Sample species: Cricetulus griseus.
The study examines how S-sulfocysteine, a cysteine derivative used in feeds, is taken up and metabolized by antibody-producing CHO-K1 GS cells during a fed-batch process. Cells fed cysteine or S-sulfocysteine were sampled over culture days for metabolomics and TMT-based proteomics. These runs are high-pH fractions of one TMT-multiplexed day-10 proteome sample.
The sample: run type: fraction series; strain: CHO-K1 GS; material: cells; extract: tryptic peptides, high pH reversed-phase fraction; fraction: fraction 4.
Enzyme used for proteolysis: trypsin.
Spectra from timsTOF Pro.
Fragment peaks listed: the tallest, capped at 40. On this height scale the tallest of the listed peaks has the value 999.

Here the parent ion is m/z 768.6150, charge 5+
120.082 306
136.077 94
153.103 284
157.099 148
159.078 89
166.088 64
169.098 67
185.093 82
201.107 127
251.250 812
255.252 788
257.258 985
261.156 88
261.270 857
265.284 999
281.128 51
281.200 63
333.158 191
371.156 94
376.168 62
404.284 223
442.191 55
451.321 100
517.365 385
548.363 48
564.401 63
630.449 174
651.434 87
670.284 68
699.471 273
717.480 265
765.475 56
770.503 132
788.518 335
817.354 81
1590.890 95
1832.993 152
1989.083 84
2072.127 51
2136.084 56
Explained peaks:
120.082 → immonium F
136.077 → immonium Y
371.156 → int(PSAD)
376.168 → int(PMF)
404.284 → b1
442.191 → int(PSADA)
451.321 → y1
517.365 → b2
564.401 → y2
630.449 → b3
651.434 → y3
699.471 → b4-H2O
717.480 → b4
765.475 → y4
770.503 → b5-H2O
788.518 → b5
1590.890 → y8
1832.993 → y10
1989.083 → y12
2072.127 → y13-CH4SO
Candidates, best first:
1. [+304.2071]-VIISAPSADAPMFVM[+15.9949]GVNQDK[+304.2071]YDNSLK[+304.2071]: 50%
2. [+304.2071]-VIISAPSADAPM[+15.9949]FVMGVNQDK[+304.2071]YDNSLK[+304.2071]: 50%
Positional isomers that this scan does not fully resolve.